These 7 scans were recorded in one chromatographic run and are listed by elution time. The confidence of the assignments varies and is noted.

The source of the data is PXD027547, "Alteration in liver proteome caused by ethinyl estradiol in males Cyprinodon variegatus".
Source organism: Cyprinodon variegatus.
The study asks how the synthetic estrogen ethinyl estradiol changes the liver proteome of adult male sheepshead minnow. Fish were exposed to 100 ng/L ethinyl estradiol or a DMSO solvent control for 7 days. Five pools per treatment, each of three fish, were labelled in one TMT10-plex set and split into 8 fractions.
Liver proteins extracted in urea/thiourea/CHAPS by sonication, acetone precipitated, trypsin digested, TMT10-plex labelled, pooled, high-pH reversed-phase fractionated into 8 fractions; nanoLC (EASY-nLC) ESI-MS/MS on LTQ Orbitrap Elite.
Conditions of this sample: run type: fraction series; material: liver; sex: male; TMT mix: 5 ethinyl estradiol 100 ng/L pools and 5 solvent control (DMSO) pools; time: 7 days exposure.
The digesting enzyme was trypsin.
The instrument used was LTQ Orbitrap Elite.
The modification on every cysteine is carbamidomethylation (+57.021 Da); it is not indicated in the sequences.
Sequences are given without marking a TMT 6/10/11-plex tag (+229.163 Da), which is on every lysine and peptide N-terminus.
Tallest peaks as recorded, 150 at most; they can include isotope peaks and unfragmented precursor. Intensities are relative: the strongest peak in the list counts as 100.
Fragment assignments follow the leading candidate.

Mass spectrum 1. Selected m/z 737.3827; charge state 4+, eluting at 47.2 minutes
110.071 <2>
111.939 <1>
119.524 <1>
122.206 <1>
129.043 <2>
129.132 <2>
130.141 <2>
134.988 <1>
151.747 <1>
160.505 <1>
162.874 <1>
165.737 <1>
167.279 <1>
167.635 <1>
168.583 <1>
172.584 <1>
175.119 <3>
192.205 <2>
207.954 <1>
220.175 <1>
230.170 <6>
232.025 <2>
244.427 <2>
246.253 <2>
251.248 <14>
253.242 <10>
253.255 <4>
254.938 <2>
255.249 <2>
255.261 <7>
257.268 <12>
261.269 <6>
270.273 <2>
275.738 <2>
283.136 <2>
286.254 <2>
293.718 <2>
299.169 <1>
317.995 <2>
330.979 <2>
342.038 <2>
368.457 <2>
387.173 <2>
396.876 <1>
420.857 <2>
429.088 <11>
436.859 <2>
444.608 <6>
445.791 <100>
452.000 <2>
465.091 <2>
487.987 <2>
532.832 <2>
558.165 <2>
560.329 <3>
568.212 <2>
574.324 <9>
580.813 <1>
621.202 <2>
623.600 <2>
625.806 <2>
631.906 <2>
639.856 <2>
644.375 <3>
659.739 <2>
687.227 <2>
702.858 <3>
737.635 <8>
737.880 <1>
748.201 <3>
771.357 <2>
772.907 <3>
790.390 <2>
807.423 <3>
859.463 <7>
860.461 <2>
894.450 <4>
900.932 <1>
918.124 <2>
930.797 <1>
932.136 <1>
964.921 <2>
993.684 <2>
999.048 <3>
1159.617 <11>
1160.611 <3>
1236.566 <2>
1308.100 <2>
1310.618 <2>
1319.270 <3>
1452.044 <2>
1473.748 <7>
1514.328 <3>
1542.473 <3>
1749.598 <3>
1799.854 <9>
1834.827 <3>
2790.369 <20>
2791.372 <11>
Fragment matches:
- 129.132: tag reporter
- 130.141: tag reporter
- 175.119: y1
- 230.170: tag ion
- 574.324: b9++
- 772.907: b14++
- 790.390: b8
- 859.463: y8
- 860.461: y8 isotope
- 894.450: b16++
- 1159.617: y11
- 1160.611: y11 isotope
- 1473.748: precursor++
- 1799.854: y18
Peptide matches:
#1 GSSGGSGAKPAGGDQDSGRPATSTLNR | about even, 60%

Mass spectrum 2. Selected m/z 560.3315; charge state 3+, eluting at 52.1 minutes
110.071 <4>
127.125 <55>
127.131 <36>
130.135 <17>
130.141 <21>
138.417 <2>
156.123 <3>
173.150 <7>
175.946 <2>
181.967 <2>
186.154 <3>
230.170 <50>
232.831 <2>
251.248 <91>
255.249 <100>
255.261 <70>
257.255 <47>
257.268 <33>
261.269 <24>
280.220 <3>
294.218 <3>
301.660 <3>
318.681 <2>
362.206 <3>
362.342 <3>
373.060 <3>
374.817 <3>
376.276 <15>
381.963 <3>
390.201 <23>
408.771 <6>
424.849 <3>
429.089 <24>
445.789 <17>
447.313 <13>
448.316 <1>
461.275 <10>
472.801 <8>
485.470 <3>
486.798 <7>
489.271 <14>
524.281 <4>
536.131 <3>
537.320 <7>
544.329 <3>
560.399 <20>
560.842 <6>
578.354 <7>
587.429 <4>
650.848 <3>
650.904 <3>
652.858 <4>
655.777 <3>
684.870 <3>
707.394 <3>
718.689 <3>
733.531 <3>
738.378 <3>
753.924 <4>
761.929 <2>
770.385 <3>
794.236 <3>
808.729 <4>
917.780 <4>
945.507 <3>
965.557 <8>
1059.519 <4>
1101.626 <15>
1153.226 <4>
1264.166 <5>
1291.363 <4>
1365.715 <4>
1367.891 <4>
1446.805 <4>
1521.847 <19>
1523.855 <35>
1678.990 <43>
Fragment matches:
- 127.125: tag reporter
- 127.131: tag reporter
- 130.135: tag reporter
- 130.141: tag reporter
- 230.170: tag ion
- 294.218: b1++
- 376.276: y1
- 447.313: y2
- 448.316: y2 isotope
- 486.798: b4++
- 578.354: y3
- 587.429: b1
- 707.394: y4
- 1101.626: b5
Peptide matches:
#1 KQEQEMAK | more likely than not, 80%

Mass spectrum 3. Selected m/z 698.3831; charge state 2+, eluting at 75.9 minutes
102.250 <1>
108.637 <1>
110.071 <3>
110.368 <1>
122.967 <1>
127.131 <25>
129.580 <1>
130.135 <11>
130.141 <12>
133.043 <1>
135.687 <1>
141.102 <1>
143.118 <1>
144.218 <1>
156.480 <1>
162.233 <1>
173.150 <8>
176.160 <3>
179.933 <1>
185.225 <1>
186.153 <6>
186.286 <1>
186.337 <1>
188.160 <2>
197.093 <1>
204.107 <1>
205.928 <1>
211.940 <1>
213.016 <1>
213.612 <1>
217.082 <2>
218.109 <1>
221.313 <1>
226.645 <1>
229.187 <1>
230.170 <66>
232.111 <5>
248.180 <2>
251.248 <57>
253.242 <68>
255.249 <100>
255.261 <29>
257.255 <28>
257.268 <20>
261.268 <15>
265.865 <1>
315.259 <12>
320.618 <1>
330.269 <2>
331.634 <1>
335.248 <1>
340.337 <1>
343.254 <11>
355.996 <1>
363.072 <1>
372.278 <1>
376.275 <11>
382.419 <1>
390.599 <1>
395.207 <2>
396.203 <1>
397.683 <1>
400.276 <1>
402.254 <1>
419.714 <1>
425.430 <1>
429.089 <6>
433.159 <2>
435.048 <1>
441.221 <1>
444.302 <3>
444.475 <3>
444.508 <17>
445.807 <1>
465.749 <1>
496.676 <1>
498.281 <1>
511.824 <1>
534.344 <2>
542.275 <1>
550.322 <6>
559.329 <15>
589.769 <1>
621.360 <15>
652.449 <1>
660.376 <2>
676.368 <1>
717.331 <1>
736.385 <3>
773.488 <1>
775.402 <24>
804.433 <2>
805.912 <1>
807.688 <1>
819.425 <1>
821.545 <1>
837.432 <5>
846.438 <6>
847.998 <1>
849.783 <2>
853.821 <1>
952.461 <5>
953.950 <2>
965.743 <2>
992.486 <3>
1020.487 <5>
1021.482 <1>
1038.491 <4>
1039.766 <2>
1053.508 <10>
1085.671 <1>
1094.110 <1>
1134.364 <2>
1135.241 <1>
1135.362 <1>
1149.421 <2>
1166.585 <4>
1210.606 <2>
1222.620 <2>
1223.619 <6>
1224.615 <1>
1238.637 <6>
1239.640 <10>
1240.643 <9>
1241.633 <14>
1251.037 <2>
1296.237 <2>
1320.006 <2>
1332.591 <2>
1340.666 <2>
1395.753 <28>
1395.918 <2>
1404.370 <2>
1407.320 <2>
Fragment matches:
- 127.131: tag reporter
- 130.135: tag reporter
- 130.141: tag reporter
- 133.043: C(cam) immonium
- 230.170: tag ion
- 315.259: a1
- 343.254: b1
- 376.275: y1
- 444.302: b2
- 559.329: b3
- 819.425: y5-H2O
- 837.432: y5
- 952.461: y6
- 992.486: a7
- 1020.487: b7
- 1021.482: b7 isotope
- 1053.508: y7
- 1395.753: precursor
Peptide matches:
#1 ITDEATCK | about even, 40%

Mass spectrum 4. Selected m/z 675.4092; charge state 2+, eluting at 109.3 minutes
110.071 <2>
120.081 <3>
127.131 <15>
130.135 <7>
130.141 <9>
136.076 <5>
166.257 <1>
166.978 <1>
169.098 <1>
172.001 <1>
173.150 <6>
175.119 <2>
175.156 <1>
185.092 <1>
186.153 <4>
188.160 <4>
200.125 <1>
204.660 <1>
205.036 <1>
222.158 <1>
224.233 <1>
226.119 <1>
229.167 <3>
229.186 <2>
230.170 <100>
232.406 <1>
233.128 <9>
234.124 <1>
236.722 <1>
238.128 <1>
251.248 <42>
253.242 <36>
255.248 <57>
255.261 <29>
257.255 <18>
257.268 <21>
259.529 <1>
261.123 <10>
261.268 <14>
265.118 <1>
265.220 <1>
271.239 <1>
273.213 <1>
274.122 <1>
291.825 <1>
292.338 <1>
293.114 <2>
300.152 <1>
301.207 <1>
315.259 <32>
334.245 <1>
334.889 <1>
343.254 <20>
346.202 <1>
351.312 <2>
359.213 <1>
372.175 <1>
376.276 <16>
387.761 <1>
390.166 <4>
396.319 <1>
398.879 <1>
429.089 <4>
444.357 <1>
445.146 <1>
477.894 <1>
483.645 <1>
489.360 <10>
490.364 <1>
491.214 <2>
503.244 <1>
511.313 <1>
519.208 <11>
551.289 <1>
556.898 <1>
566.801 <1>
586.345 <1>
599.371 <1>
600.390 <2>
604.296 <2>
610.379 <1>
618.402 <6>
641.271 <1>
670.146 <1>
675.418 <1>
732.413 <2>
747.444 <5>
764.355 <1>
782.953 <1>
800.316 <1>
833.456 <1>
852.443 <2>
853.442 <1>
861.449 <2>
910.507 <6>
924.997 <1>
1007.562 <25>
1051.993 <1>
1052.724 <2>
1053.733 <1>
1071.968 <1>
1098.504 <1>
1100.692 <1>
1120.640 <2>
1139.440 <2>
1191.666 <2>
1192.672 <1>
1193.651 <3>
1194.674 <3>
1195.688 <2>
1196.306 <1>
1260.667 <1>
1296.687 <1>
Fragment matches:
- 127.131: tag reporter
- 130.135: tag reporter
- 130.141: tag reporter
- 136.076: Y immonium
- 230.170: tag ion
- 315.259: a1
- 343.254: b1
- 372.175: int EEI
- 376.276: y1
- 390.166: int PYE
- 489.360: y2
- 490.364: y2 isotope
- 519.208: int PYEE
- 600.390: y3-H2O
- 618.402: y3
- 732.413: b4
- 747.444: y4
- 833.456: a5
- 861.449: b5
- 910.507: y5
- 1007.562: y6
Peptide matches:
#1 IPYEEIK | highly likely, 95%
Calculated mass: 1348.8008 Da

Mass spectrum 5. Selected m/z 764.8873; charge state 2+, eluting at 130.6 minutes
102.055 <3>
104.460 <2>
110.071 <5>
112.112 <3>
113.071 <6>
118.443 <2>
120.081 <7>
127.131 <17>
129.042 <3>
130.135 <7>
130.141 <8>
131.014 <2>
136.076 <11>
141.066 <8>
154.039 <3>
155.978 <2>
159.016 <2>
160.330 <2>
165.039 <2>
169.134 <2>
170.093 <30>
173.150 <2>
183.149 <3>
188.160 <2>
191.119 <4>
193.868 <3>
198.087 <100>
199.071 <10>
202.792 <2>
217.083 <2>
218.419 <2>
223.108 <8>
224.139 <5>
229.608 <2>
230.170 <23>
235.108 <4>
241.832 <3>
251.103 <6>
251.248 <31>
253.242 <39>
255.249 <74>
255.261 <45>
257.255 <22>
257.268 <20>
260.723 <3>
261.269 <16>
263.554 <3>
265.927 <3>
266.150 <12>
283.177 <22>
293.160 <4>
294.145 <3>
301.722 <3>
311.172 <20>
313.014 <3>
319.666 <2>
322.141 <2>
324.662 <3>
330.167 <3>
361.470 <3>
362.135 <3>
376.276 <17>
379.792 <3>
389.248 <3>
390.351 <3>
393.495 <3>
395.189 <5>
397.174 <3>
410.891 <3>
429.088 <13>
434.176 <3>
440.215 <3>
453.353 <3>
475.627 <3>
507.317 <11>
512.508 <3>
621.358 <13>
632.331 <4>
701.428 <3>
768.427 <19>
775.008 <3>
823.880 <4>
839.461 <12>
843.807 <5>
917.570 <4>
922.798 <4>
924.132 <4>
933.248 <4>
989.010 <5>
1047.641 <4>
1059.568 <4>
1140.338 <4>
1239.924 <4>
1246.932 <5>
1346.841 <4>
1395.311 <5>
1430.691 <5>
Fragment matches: none made
Peptide matches: unknown

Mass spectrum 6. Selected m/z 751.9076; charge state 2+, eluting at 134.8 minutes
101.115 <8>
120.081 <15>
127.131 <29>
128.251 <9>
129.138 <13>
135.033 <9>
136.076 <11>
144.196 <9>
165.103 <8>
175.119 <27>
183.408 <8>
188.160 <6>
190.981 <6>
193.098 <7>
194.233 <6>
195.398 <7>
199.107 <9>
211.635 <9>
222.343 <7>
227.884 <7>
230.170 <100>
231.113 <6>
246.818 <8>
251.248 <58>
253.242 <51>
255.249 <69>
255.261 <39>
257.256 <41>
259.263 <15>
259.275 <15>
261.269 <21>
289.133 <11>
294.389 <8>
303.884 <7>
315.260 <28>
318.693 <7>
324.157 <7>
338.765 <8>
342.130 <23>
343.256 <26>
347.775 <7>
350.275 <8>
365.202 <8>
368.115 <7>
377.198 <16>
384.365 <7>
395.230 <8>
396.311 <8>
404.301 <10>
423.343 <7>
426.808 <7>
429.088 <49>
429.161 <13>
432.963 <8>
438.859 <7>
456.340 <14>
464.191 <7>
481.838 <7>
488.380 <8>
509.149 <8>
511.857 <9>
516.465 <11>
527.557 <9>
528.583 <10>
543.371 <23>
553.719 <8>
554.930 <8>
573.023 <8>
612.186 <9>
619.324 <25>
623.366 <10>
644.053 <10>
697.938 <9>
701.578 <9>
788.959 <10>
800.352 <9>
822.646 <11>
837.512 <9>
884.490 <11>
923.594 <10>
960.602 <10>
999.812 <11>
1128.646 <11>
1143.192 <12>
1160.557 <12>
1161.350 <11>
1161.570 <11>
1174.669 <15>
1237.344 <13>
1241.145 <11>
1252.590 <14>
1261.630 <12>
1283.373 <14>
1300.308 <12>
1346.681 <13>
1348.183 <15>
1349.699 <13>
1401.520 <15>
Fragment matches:
- 127.131: tag reporter
- 129.138: tag reporter
- 175.119: y1
- 230.170: tag ion
- 289.133: y2-NH3
- 315.260: a1
- 343.256: b1
- 377.198: y3
- 456.340: b2
- 543.371: b3
- 619.324: y5
- 884.490: b6
- 1160.557: y10
- 1161.570: y10 isotope
Peptide matches:
#1 ILSPEDIEAMR | more likely than not, 70%

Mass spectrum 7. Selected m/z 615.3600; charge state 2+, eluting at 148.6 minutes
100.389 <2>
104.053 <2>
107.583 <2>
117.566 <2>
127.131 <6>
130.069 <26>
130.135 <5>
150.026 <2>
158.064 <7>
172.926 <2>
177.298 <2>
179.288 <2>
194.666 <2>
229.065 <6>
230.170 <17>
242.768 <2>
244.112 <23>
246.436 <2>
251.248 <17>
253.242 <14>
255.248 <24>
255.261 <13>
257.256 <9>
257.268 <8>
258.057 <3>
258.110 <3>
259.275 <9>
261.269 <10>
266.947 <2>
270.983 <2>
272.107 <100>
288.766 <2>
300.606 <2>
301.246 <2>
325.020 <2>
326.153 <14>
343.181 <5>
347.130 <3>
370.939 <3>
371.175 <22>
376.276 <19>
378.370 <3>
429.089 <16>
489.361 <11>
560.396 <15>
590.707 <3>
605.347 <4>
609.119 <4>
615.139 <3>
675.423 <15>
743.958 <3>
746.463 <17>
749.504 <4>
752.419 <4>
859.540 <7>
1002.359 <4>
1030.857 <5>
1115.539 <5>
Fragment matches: none made
Peptide matches: no reliable match